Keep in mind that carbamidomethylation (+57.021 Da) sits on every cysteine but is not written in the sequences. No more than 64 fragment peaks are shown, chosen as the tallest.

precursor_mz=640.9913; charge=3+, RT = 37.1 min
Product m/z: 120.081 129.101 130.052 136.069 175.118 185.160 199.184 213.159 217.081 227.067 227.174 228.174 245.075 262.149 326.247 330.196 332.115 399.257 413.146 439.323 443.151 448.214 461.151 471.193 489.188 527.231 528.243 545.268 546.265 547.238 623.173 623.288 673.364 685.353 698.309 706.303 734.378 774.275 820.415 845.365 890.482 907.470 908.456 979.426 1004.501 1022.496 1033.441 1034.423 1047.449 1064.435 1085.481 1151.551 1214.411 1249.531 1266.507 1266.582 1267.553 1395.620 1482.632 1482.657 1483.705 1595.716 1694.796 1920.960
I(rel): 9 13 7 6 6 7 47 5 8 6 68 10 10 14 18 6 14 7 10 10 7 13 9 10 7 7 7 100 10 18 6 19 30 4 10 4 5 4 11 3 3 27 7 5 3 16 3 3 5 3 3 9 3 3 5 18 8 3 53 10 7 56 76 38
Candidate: LLVISEDEDSFKPGESR
Confidence: near certain
Modified residues: none | Formula: C83H133N21O31 | Calculated monoisotopic mass: 1919.9476 Da | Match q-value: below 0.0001 | Precursor neutral mass: 1919.952 Da
Annotated peaks:
545.268	y5
1694.796	y15
227.174	b2
1595.716	y14
1482.632	y13
199.184	a2
1920.960	parent
673.364	y6
907.470	y8
1266.582	y11
326.247	b3
1022.496	y9
262.149	y2
448.214	y4
820.415	y7
245.075	ED internal
439.323	b4
698.309	y12^2
1151.551	y10
461.151	SEDE internal
120.081	imm(F)
217.081	SE internal
528.243	y5-NH3
175.118	y1
227.067	ED-H2O internal
213.159	LV internal
1395.620	y12
1249.531	y11-NH3

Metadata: Conditions of this sample: organism: Physcomitrella patens. Proteins were digested with trypsin. Instrument for these spectra: TripleTOF 5600.